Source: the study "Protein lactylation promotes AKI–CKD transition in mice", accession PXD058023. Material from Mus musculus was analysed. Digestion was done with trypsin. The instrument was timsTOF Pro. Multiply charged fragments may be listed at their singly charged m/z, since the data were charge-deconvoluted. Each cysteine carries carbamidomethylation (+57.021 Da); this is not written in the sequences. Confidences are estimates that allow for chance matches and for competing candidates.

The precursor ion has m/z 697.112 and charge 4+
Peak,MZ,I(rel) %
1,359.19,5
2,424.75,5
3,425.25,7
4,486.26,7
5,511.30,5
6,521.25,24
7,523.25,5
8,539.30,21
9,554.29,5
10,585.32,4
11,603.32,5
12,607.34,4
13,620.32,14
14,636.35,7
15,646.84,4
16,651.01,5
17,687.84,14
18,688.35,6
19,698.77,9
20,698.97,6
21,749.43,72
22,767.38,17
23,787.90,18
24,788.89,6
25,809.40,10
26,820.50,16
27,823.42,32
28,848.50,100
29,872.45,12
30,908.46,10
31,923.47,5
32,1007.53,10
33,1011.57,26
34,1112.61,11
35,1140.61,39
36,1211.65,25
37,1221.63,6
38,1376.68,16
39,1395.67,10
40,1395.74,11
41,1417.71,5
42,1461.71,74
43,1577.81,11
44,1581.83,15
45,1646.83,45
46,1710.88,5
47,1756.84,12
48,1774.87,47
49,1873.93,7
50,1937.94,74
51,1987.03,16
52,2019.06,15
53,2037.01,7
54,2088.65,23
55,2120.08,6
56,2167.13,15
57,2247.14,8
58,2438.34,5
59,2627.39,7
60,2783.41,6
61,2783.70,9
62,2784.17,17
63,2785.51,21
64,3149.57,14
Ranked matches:
#1 RPEGVPLVYEALSWQHGVFVGAAM(ox)R (confidence 0.99)
Calculated mass: 2784.4170 Da
Cleavages seen: 13 of 24
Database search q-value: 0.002
Annotated peaks: 424.75 b8^2, 511.30 a5, 521.25 y5, 539.30 b5, 620.32 y6, 636.35 b6, 687.84 y12^2, 749.43 b7, 767.38 y7, 787.90 y14^2, 820.50 a8, 823.42 y15^2, 848.50 b8, 923.47 y9, 1011.57 b9, 1112.61 a10, 1140.61 b10, 1211.65 b11, 1461.71 y13, 1581.83 y15-CH4SO, 1710.88 y16-CH4SO, 1756.84 y16-H2O, 1774.87 y16, 1873.93 y17-CH4SO, 1937.94 y17, 2019.06 b18, 2037.01 y18, 2247.14 y20